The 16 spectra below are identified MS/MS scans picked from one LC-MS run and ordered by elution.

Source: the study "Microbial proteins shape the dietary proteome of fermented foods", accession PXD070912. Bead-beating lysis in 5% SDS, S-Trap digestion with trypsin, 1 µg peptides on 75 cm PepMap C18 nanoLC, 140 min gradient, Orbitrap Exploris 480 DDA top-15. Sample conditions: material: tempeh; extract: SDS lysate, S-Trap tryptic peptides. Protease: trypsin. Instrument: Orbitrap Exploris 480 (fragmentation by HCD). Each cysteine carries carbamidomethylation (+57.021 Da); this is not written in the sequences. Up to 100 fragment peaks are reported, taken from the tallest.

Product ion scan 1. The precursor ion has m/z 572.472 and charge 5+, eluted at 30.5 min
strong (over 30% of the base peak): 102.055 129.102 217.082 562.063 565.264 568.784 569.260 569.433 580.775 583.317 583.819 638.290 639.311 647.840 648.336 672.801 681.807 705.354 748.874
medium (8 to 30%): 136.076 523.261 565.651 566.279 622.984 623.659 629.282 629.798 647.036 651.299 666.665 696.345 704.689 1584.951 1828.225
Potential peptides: {"KDKPVSSSSEDDSSDEDEVNAKKPHK": 0.90}
Ion assignments: b12++ 638.29, y12++ 705.35, y13++ 748.87, y11++ 13C 648.34, imm E 102.06, y11++ 647.84, y1-H2O 129.10, b11++ 580.78, int SE 217.08, b13-H2O++ 672.80, b13++ 681.81, y10++ 583.32, y12-H2O++ 696.35, b12-H2O++ 629.28, b10++ 523.26

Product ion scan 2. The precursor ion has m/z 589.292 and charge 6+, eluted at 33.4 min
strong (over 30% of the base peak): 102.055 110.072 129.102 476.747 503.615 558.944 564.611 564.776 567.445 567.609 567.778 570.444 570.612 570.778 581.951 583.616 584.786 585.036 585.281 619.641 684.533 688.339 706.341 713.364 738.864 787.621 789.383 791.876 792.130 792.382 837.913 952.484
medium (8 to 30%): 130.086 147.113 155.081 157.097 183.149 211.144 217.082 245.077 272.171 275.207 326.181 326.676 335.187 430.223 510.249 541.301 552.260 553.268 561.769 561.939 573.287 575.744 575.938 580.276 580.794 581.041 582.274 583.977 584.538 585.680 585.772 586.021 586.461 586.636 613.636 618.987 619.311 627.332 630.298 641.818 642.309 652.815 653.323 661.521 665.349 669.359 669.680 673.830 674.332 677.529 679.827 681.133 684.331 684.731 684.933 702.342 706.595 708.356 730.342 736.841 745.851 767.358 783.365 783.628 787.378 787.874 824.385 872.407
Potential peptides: {"LPGVGGGNNNKEHAHTTTAPTTATNHPADQHEKK": 0.90}
Ion assignments: y1-H2O 129.10, y33^6 13C 570.61, y13++ 738.86, imm H 110.07, b16++ 792.38, imm E 102.06, y12++ 688.34, y15+++ 558.94, y15++ 837.91, y33^6 13C2 570.78, y33^6 570.44, y14++ 789.38, b19+++ 619.64, y8++ 476.75, y8 952.48, y11++ 652.82, y1 147.11, y4 541.30, b2 211.14, y5++ 335.19, a2 183.15, y6-NH3 767.36, y13-NH3++ 730.34, precursor-NH3^6 586.46, y5-NH3++ 326.68, y5-H2O++ 326.18, y12-NH3++ 679.83, y1-NH3 130.09, y5 669.36, y2 275.21

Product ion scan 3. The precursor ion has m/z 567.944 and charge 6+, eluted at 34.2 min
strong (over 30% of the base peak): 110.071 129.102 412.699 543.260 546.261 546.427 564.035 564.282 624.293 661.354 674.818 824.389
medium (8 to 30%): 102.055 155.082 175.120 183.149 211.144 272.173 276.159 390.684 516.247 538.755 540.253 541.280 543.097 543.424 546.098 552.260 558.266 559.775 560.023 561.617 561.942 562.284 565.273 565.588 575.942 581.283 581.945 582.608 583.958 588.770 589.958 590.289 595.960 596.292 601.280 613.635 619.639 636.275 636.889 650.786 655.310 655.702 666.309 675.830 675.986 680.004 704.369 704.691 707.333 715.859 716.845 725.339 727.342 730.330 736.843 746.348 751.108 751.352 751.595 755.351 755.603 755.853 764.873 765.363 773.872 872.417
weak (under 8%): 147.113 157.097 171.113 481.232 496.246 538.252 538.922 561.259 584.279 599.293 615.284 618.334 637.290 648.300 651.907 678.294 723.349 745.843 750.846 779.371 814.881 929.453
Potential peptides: {"LPGVGGGNNNKEHAHTTTAPTTATNHPADQHEK": 0.90}
Ion assignments: y1-H2O 129.10, y11++ 624.29, y12++ 674.82, y7 824.39, imm H 110.07, y7++ 412.70, imm E 102.06, b17+++ 562.28, b19+++ 619.64, y10++ 588.77, y13++ 725.34, y14+++ 516.25, a2 183.15, b2 211.14, b18+++ 13C 596.29, y14++ 773.87, y6 727.34, y14-H2O++ 764.87, b18+++ 595.96, y4 541.28, y12-NH3++ 666.31, y2 276.16, y9++ 13C 538.76, y14-NH3++ 765.36, y11-H2O++ 615.28, y9++ 538.25, y1 147.11, y8++ 481.23, b11-NH3++ 496.25

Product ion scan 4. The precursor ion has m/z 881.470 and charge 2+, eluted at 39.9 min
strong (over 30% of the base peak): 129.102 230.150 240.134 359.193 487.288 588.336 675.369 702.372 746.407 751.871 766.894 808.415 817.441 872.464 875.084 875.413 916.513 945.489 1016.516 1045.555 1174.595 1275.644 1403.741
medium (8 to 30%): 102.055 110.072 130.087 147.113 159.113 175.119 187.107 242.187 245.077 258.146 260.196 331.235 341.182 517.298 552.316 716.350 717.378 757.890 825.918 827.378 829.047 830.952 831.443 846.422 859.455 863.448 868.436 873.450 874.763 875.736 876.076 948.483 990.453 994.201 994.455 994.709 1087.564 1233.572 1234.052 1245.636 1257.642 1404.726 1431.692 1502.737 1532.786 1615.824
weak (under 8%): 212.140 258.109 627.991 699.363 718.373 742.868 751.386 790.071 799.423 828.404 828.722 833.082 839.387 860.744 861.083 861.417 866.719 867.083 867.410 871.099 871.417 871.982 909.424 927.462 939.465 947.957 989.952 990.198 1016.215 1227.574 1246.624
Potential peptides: {"TKEKTEEVAASAGEALK": 0.99}
Ion assignments: y13 1275.64, y1-H2O 129.10, precursor-H2O++ 872.46, y9 817.44, b11 1174.60, y15++ 766.89, b8 945.49, y14++ 702.37, y8 746.41, y11 1045.56, y10 916.51, b4 487.29, b3 359.19, b5 588.34, b15++ 751.87, y7 675.37, b2 230.15, b16++ 808.42, int KE-H2O 240.13, y14 1403.74, b7 846.42, b10 1087.56, b6 717.38, y15 1532.79, y1 147.11, y3 331.24, b14++ 716.35, y2 260.20, y5 517.30, b15 1502.74, imm E 102.06, b14 1431.69, b12 1245.64, b16 1615.82, y15-H2O++ 757.89, int KE 258.15, b3-H2O 341.18, y2-H2O 242.19, y1-NH3 130.09, y13-H2O 1257.64, b2-H2O 212.14, b6-H2O 699.36, b7-H2O 828.40, int AGE 258.11, b15-H2O++ 742.87

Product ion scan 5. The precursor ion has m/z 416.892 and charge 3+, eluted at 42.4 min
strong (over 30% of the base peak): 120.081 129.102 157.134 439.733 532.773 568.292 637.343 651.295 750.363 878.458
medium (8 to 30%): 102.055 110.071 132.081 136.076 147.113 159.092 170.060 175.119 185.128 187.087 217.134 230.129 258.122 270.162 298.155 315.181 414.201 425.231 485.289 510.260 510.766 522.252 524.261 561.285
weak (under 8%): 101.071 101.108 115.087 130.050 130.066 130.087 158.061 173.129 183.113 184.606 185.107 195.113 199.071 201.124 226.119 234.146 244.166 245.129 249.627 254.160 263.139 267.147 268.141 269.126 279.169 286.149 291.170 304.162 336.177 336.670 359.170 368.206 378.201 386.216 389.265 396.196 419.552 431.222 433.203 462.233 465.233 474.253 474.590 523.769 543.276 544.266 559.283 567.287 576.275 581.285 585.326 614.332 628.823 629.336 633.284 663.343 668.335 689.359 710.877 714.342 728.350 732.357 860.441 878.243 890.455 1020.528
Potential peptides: {"LAWKVEGSSGSK": 0.99}
Ion assignments: y8 750.36, y1-H2O 129.10, a2 157.13, y11++ 568.29, y9++ 439.73, y7 651.30, y10++ 532.77, y9 878.46, imm W 159.09, y6 522.25, b2 185.13, imm E 102.06, int AW 258.12, int AW-CO 230.13, int WK 315.18, y1 147.11, y10-NH3++ 524.26, int AWKV 485.29, y8-H2O 732.36, y7-H2O 633.28, y1-NH3 130.09, y4 378.20, y3 291.17, int AWK 386.22, y9-NH3++ 431.22, y2 234.15, y11-H2O++ 559.28, y5 465.23, y9-H2O 860.44, imm K 101.11, y10-H2O++ 523.77

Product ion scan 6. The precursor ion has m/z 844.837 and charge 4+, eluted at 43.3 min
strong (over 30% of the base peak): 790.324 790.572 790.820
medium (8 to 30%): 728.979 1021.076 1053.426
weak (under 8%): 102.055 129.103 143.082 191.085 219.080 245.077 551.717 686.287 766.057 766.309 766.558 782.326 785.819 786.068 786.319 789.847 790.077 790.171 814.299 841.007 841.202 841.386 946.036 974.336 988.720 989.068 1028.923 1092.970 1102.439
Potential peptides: {"SMPPQCSCEDIRLNSCHSDCKSCMCTR": 0.90}
Ion assignments: y25++++ 13C 790.57, y25++++ 13C2 790.82, y25++++ 790.32, y25+++ 1053.43, y17+++ 728.98, y24+++ 1021.08, a2 191.09, y24++++ 13C 766.31, y24++++ 13C2 766.56, y24++++ 766.06, y8++ 551.72, b2 219.08, y6 814.30, y22+++ 946.04, y17++ 1092.97, imm E 102.06, y23+++ 988.72, y8 1102.44

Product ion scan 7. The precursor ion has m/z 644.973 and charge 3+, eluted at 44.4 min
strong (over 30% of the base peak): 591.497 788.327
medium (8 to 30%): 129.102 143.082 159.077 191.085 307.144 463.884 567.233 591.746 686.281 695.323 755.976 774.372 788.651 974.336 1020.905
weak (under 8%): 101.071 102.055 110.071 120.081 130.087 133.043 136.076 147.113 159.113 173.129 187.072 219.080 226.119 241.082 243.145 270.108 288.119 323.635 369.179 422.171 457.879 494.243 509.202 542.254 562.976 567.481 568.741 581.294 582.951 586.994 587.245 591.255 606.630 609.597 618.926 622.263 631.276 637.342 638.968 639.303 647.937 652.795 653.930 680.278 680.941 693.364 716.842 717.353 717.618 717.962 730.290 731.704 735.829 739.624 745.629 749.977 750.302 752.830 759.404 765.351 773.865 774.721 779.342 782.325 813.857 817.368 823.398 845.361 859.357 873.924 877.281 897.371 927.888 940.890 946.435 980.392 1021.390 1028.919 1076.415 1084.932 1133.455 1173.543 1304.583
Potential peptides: {"DATVNKMGEYKDYAAEK": 0.90}
Ion assignments: y1-H2O 129.10, a2 159.08, y13++ 13C 774.37, y13++ 773.87, imm E 102.06, y1 147.11, b2 187.07, y15++ 873.92, y14++ 823.40, precursor-NH3+++ 639.30, y1-NH3 130.09, y15+++ 582.95, b3 288.12, imm Y 136.08, y8++ 494.24, b3-H2O 270.11, precursor-H2O+++ 638.97, y5 581.29, y10 1173.54, y13-NH3++ 765.35, y12++ 716.84, b9 946.44, y11 1304.58, b4-H2O 369.18, y11++ 652.80, y16+++ 606.63

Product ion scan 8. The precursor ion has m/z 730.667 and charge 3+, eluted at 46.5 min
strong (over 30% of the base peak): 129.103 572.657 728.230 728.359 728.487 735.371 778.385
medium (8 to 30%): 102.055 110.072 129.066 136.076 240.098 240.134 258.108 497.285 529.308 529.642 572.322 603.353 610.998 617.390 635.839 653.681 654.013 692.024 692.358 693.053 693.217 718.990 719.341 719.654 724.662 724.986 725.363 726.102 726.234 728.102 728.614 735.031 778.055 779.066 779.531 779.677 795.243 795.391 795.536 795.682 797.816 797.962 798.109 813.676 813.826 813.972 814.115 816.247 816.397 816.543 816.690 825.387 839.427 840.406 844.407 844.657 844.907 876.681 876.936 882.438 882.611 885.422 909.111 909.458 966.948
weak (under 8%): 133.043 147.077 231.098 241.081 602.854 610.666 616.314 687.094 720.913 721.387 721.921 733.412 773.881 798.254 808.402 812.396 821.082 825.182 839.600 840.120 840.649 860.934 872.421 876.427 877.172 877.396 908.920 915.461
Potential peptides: {"EQYSCDHPPASWDWRKK": 0.90}
Ion assignments: y1-H2O 129.10, a1 102.06, y15++ 966.95, precursor-NH3+++ 724.99, imm Y 136.08, precursor-H2O+++ 724.66, y14++ 885.42, b2-H2O 240.10, y10++ 635.84, b2 258.11, imm H 110.07, y4 617.39, b2-NH3 241.08, imm C(cam) 133.04

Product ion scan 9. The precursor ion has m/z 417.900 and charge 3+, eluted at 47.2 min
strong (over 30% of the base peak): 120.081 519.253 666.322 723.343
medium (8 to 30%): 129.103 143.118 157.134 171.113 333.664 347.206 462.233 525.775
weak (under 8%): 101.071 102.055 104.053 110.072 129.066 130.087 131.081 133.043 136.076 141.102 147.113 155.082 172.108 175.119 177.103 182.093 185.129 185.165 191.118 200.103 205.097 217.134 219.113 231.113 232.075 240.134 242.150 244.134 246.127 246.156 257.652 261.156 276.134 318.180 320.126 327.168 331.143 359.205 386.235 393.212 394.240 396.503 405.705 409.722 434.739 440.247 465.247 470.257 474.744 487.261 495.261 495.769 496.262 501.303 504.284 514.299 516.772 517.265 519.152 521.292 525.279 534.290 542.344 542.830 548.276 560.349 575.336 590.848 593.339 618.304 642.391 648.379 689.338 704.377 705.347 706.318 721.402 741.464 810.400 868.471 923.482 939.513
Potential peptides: {"ALQAFQKFGNK": 0.99}
Ion assignments: imm F 120.08, a2 157.13, y1-H2O 129.10, y9-NH3++ 525.78, imm Q 101.07, y1 147.11, b2 185.13, y4 465.25, y3 318.18, y7 868.47, y8++ 470.26, y5 593.34, y6 721.40, y8 939.51, y1-NH3 130.09, y9++ 534.29, y7++ 434.74, y6-NH3 704.38, y2 261.16, y2++ 131.08

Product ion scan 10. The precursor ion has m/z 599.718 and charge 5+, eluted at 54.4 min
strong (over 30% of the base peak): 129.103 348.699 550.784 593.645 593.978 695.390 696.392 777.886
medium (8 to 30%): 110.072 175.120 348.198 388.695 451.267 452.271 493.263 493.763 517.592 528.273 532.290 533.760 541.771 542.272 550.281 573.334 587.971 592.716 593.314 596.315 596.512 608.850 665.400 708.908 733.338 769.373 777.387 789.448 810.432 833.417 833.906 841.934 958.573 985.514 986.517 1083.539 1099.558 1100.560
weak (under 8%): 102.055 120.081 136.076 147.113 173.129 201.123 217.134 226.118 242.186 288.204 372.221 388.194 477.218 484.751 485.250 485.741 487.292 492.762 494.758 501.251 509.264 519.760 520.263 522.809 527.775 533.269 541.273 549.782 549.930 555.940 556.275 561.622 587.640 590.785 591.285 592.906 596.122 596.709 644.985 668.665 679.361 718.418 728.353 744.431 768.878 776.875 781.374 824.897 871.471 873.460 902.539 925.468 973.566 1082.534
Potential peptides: {"HQEENKGNDKPSTISLATAAIADKAVSAK": 0.90}
Ion assignments: y1-H2O 129.10, y15++ 708.91, y13++ 608.85, y8 789.45, imm H 110.07, y12++ 573.33, precursor-NH3^5 596.32, precursor-NH3^5 13C 596.51, y14++ 665.40, b13++ 733.34, y9 902.54, b10++ 13C 591.29, precursor-H2O^5 596.12, y7 718.42, b15+++ 13C 556.28, y1 147.11, b10++ 590.79, imm E 102.06, precursor-NH3^5 13C2 596.71, y11++ 522.81, b15+++ 555.94, y10 973.57, b17++ 925.47, b15-NH3++ 824.90, b14-NH3++ 781.37, y2-NH3 201.12, y10++ 487.29

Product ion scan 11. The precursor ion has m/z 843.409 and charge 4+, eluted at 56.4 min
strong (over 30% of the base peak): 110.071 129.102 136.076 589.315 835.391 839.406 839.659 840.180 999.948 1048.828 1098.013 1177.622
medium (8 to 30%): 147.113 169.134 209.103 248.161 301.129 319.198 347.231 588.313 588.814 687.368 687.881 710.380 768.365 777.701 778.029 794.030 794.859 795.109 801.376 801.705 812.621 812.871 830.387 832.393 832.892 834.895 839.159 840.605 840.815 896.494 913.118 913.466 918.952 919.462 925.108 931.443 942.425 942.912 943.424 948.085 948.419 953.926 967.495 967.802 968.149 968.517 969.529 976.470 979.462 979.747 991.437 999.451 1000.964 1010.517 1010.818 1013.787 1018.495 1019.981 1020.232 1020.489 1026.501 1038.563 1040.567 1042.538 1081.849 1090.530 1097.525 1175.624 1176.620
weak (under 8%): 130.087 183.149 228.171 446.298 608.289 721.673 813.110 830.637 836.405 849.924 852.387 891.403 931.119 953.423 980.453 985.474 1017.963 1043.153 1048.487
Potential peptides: {"KVDEYGNVERQTDEYGNPVHATSVTYVATK": 0.90}
Ion assignments: y1-H2O 129.10, imm H 110.07, b17++ 13C 999.95, precursor-NH3++++ 13C2 839.66, precursor-NH3++++ 13C 839.41, y11++ 589.32, imm Y 136.08, y11 1177.62, b17++ 999.45, y10 1040.57, y9 969.53, y1 147.11, y2 248.16, y19-NH3++ 1018.50, b14++ 13C 832.89, b21+++ 13C 801.71, b19++ 1097.53, precursor-NH3++++ 839.16, y18++ 976.47, y3 319.20, y17++ 13C 919.46, b16++ 942.43, y13++ 687.37, b14++ 832.39, b21+++ 801.38, y17++ 918.95, b20+++ 777.70, b2 228.17, y1-NH3 130.09, y28+++ 1048.49

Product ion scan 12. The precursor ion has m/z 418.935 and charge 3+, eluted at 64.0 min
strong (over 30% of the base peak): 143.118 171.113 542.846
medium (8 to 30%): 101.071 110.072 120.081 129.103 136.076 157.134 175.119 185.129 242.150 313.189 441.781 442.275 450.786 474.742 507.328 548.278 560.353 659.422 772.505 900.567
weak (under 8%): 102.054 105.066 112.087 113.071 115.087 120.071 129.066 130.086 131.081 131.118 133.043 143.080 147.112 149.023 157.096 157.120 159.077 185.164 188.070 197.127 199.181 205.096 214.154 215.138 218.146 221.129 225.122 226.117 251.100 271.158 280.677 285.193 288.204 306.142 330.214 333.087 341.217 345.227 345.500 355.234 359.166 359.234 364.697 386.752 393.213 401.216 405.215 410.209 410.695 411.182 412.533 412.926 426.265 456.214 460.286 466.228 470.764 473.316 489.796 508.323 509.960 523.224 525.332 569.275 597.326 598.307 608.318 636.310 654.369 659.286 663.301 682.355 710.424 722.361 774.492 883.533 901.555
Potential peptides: {"GLALQLVSKGIR": 0.99}
Ion assignments: a2 143.12, y10++ 542.85, b2 171.11, y7 772.51, y8-NH3++ 442.28, y6 659.42, y5 560.35, int LA-CO 157.13, y9++ 507.33, b3 242.15, y8++ 450.79, int ALQ 313.19, imm Q 101.07, y8 900.57, y8-H2O++ 441.78, y1 175.12, int LA 185.13, y3 345.23, y7++ 386.75, y8-NH3 883.53, a3 214.15, y4 473.32, b4 355.23, y5++ 280.68, y6++ 330.21, precursor-H2O+++ 412.93, int QLV 341.22, y2 288.20, imm R-NH3 112.09

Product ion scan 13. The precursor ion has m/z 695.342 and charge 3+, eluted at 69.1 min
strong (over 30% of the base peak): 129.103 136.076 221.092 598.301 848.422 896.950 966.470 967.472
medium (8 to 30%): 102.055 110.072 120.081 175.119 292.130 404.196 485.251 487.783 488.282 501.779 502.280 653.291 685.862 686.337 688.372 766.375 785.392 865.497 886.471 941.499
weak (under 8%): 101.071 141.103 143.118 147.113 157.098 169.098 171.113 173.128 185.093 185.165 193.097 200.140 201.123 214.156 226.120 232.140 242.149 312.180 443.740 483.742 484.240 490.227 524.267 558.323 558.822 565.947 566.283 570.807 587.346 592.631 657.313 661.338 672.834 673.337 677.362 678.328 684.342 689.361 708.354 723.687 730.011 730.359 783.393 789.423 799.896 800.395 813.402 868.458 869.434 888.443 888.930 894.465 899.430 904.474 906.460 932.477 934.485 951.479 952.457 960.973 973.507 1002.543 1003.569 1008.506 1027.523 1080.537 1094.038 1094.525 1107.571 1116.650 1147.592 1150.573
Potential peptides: {"YGAPPNYDVVNKLYEEGR": 0.99}
Ion assignments: y15+++ 598.30, y15++ 896.95, imm Y 136.08, b2 221.09, y14++ 848.42, y5 653.29, y6 766.38, imm E 102.06, b3 292.13, y1 175.12, y17++ 960.97, y13++ 13C 800.40, int GAP 226.12, y15-NH3++ 888.44, y16++ 932.48, a2 193.10, y4 490.23, y8 1008.51, y17-NH3++ 952.46, y2 232.14, y13++ 799.90, y9 1107.57, y7 894.47, y11++ 661.34

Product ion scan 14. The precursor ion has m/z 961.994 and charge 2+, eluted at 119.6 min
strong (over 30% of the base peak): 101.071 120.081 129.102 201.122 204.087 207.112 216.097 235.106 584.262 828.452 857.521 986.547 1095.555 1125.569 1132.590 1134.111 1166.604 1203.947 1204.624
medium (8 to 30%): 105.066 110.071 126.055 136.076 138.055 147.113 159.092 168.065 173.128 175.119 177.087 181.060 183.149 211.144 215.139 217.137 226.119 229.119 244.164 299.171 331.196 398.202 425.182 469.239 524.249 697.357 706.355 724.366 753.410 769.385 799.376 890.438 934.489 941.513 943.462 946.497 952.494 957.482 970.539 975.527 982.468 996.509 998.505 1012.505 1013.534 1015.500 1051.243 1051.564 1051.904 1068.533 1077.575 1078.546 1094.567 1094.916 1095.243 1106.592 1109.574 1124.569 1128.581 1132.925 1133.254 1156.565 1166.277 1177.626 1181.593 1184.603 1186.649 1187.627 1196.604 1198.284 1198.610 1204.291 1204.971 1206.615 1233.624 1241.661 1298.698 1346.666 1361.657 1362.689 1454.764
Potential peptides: {"FYNVTVEELPSNVADLL": 0.90}
Ion assignments: imm F 120.08, y8 828.45, b9 1095.56, b3 425.18, b6-H2O 706.36, b8 982.47, b6 724.37, imm Y 136.08, y9 941.51, y12 1298.70, b4 524.25, y11-H2O 1181.59

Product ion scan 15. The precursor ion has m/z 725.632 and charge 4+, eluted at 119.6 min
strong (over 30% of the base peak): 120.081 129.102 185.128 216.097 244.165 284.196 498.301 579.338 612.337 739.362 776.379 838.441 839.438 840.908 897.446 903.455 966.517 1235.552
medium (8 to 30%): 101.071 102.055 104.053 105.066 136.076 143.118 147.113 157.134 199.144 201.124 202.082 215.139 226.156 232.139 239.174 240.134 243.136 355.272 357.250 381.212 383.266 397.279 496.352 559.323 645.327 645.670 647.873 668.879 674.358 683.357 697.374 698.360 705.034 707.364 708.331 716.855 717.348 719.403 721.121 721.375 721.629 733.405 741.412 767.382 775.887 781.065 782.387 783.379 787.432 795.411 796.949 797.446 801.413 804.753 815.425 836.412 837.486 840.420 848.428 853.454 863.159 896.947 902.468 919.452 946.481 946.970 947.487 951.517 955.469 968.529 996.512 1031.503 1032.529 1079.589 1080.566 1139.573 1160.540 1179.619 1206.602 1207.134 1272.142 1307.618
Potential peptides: {"LRIDPELEKEIGAKFEEDLDAMLPK": 0.99}
Ion assignments: y2 244.17, y1-H2O 129.10, b4 498.30, b8 966.52, y16++ 903.46, imm F 120.08, b10++ 612.34, precursor-NH3++++ 13C 721.63, b20+++ 781.07, imm M 104.05, b21+++ 804.75, y21+++ 801.41, y1 147.11, precursor-NH3++++ 721.38, y8 902.47, imm E 102.06, b7 837.49, b18+++ 705.03, y9 1031.50, b11++ 668.88, b14++ 13C 797.45, y14++ 782.39, b21++ 1206.60, b14++ 796.95, y7 787.43, y6 674.36, y5 559.32, b6-NH3 707.36, b22++ 1272.14, y2-H2O 226.16, b22+++ 848.43, precursor-H2O++++ 721.12, y17+++ 645.33, y11 1307.62, y10 1160.54, y3 357.25

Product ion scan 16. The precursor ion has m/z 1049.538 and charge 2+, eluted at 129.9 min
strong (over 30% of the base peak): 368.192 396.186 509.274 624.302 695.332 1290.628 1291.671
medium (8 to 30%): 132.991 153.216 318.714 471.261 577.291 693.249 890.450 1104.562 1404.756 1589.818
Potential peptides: {"[Gln->pyro-Glu]-QAGGVLDAIGETIAEIAETTR": 0.90}
Ion assignments: y12 1290.63, b5 396.19, b7 624.30, b6 509.27, b8 695.33, a5 368.19, y15 1589.82, y5 577.29, y8 890.45